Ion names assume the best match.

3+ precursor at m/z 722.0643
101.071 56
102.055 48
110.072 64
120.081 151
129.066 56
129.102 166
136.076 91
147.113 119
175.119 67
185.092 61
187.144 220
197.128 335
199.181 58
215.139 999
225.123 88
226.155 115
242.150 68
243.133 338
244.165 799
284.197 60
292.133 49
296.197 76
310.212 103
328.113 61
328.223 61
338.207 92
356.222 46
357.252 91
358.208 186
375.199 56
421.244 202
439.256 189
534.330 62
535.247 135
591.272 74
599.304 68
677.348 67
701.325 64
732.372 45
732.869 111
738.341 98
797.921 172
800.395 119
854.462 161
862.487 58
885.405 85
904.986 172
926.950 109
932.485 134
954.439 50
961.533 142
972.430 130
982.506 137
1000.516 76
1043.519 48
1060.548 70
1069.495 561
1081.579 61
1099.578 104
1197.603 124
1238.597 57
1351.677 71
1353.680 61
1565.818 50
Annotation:
147.11	y_1
244.17	y_2
357.25	y_3
932.49	y_9
1060.55	y_10
1197.60	y_11
599.30	y_11++
1353.68	y_13
677.35	y_13++
797.92	y_15++
854.46	y_16++
904.99	y_17++
961.53	y_18++
243.13	b_2
356.22	b_3
129.10	y_1-H2O
226.16	y_2-H2O
1043.52	y_10-NH3
732.37	y_14-H2O++
732.87	y_14-NH3++
225.12	b_2-H2O
338.21	b_3-H2O
439.26	b_4-H2O
102.06	a_1
215.14	a_2
328.22	a_3
129.07	internal GA
242.15	internal LQ
101.07	Imm-Q
110.07	Imm-H
120.08	Imm-F
Best candidate: EILTLLQGVHQGAGFQDIPK
Confidence in the match: 0.99
Other contenders: none in contention
Mods: none; Formula: C98H158N26O29; Error: +1.0 ppm; Intensity explained: 57%; Backbone bonds with an ion: 11 of 19; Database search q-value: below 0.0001; Species: Homo sapiens; Observed mass: 2163.171 Da

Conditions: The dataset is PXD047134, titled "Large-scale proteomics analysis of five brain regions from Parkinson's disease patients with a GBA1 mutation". Derived from Homo sapiens. Experimental condition: material: brain tissue; clinical group: idiopathic Parkinson's disease. The enzyme used for digestion was trypsin. Peptides were fragmented with HCD and the spectra were recorded on Q Exactive HF.